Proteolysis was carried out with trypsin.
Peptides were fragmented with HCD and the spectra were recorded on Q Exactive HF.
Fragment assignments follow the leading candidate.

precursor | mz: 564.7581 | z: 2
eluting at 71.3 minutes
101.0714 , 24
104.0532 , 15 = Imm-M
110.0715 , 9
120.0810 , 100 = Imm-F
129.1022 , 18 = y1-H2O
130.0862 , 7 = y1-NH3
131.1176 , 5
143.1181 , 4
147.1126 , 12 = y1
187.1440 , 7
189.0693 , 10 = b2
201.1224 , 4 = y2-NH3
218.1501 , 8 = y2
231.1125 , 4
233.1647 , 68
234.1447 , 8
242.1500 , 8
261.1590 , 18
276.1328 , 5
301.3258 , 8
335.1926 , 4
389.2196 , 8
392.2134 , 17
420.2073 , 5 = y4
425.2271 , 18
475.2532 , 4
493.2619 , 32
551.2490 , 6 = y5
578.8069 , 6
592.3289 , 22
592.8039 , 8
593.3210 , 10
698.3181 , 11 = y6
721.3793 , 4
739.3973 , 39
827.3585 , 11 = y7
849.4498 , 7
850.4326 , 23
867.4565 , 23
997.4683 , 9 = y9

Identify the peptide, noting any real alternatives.
MGIEFMSDAK (confidence 99%)
Likely interfering peptide: FLQFVTGTSK, 2+, precursor 564.31. Ions: y2 234.1447, b2 261.1590, y3 335.1926, b3 389.2196, y4 392.2134, y5 493.2619, y6 592.3289, y7 739.3973, y8 867.4565